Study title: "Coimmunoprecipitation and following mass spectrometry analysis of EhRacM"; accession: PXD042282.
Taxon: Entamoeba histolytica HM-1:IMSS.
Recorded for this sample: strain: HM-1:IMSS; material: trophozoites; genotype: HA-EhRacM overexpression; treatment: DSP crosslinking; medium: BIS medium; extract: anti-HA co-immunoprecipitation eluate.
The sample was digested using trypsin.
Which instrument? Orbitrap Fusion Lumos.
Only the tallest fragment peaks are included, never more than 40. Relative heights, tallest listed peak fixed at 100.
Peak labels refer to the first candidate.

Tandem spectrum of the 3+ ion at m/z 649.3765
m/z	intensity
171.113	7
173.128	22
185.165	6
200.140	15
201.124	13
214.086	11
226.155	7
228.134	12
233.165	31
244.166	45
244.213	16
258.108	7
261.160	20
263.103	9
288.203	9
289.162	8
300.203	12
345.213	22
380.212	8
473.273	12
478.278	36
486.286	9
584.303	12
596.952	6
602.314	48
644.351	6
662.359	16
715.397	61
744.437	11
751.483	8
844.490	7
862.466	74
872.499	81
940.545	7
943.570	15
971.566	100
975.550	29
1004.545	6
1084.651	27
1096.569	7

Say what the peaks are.
200.14 is a_2, 226.16 is y_2-H2O, 228.13 is b_2, 233.17 is internal-IF-CO, 244.17 is y_2, 258.11 is internal-EQ, 261.16 is internal-IF, 345.21 is y_3, 380.21 is b_7++, 473.27 is y_4, 478.28 is b_4, 486.29 is b_9++, 584.30 is y_5-H2O, 602.31 is y_5, 644.35 is b_6-H2O, 662.36 is b_6, 715.40 is y_6, 862.47 is y_7, 872.50 is b_8, 943.57 is a_9, 971.57 is b_9, 975.55 is y_8, 1084.65 is b_10

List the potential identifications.
NIIHPSPLVIFLEQTPK
Estimated probability: 99%
Not ruled out: n/a

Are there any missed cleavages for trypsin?
Count: 0.

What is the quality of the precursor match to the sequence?
Computed m/z 649.3752, giving +2.0 ppm error.

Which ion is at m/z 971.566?
Assignment for m/z 971.566: b_9, i.e. the first 9 residues (NIIHPSPLV), charge 1+.